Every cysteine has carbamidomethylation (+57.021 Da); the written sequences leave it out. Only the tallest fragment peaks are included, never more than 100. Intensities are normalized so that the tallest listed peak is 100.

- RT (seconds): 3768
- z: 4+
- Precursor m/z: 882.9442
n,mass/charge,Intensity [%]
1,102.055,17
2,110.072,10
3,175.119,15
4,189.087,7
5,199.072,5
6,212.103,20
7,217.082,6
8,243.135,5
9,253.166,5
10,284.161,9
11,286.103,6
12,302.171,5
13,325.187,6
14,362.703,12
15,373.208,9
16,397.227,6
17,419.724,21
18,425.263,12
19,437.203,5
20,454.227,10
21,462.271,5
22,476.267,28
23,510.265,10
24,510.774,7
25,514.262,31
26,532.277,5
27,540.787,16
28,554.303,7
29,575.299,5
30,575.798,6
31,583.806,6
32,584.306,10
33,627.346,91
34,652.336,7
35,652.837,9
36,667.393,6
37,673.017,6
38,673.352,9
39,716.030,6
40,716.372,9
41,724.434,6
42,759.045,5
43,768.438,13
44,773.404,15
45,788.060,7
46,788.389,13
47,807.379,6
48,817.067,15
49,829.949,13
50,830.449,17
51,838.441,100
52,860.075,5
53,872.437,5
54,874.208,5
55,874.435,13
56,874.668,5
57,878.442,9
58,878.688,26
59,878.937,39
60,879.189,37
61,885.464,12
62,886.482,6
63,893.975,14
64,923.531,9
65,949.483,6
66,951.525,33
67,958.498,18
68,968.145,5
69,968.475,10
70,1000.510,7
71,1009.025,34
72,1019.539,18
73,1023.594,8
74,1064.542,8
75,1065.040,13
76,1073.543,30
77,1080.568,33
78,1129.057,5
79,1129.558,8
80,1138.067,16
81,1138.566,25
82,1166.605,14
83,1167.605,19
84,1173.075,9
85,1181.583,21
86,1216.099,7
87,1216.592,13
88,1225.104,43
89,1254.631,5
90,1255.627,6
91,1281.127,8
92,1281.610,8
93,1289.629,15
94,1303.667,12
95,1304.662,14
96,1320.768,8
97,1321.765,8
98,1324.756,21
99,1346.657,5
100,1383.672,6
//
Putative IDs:
1. IREDLPNLESSEETEQINKHFHNTLEHLR (prob. 99%)
Backbone bonds with an ion: 22 of 28; Protein's organism: Homo sapiens; Residues the ladder does not order: I1-D4, N18-K19, H22-N23, H27-L28
Marked peaks: 838.441: b7 | 627.346: b5 | 1225.104: y20^2 | 878.937: precursor-NH3^4 iso1 | 879.189: precursor-NH3^4 iso2 | 1009.025: y16^2 | 951.525: b8 | 1080.568: b9 | 514.262: b4 | 1073.543: y17^2 | 476.267: b8^2 | 878.688: precursor-NH3^4 | 1138.566: y18^2 iso1 | 419.724: b7^2 | 1181.583: y19^2 | 212.103: PN internal | 1167.605: b10 | 958.498: y15^2 | 1019.539: y8 | 102.055: E immonium | 830.449: y13^2 iso1 | 1138.067: y18^2 | 540.787: b9^2 | 175.119: y1 | 1289.629: y21^2 | 773.404: y12^2 | 817.067: y20^3 | 1166.605: y9 | 1304.662: y10 iso1 | 893.975: y14^2 | 788.389: b20^3 | 1065.040: y17-NH3^2 | 1216.592: y20-NH3^2 | 829.949: y13^2 | 768.438: y6 | 425.263: y3 | 1303.667: y10 | 885.464: y14-NH3^2 | 362.703: b6^2 | 584.306: b10^2 | 454.227: PNLE internal | 968.475: y24^3 iso1 | 110.072: H immonium | 878.442: precursor-H2O^4 | 1173.075: b20-H2O^2 | 673.352: y16^3 iso1 | 923.531: a8 | 652.837: y10^2 iso1 | 1129.558: y18-NH3^2 | 1064.542: y17-H2O^2 | 652.336: y10^2 | 189.087: ES-CO internal | 788.060: y19^3 | 1216.099: y20-H2O^2 | 554.303: y4 | 1000.510: y16-NH3^2 | 949.483: y15-H2O^2 | 673.017: y16^3 | 807.379: b14^2 | 217.082: ES internal | 667.393: y5 | 575.798: b10-H2O^2 iso1 | 1255.627: b11 iso1 | 1383.672: b12 | 583.806: y9^2 | 325.187: LPN internal | 716.030: y17^3 | 860.075: y21^3 | 532.277: b9-NH3^2 | 199.072: ES-H2O internal | 575.299: b10-H2O^2 | 1254.631: b11 | 243.135: LE internal | 1129.057: y18-H2O^2 | 759.045: y18^3 | 968.145: y24^3 | 253.166: b2-NH3

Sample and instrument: Taxonomy: Homo sapiens. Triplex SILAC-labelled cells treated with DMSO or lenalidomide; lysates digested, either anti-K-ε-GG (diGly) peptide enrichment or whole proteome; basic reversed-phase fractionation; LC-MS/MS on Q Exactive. Cleavage enzyme: trypsin. Tandem mass spectra were obtained by HCD.